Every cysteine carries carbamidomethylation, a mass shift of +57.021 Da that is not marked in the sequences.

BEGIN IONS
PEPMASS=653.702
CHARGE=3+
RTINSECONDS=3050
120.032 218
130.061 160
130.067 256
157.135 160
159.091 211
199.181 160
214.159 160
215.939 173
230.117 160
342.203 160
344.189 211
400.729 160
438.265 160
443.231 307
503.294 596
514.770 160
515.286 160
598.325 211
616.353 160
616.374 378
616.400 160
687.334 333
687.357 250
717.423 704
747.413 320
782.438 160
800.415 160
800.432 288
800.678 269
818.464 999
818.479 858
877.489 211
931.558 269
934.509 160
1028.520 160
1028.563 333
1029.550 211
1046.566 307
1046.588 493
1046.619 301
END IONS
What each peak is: [(503.29, "y4"), (616.37, "y5 +L"), (717.42, "y6 +T"), (818.48, "y7 +T"), (931.56, "y8 +I"), (1046.59, "y9 +D"), (687.36, "b6"), (344.19, "b6^2"), (800.43, "b7 +L"), (400.73, "b7^2"), (1028.56, "b9 +LD"), (514.77, "b9^2"), (1029.55, "y9-NH3"), (515.29, "y9-NH3^2"), (782.44, "b7-H2O"), (342.20, "LLD internal"), (438.27, "PVQL internal")]
Suggested sequence: M[+15.9949]SKPVQLLDITTLSQLR
Confidence: almost certain
Modified residues: oxidation on M1
Monoisotopic mass: 1958.0870 Da
Intensity explained: 49%
Order not shown by the fragments: M1-Q6, S14-R17

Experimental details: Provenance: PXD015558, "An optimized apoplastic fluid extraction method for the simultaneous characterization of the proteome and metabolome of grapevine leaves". Sample: Vitis vinifera. Sample details: material: leaf apoplastic fluid; extract: apoplastic proteins, methanol/ammonium acetate precipitated, in-gel trypsin digest. Protease used: trypsin. The experiment used TripleTOF 6600 as its mass spectrometer.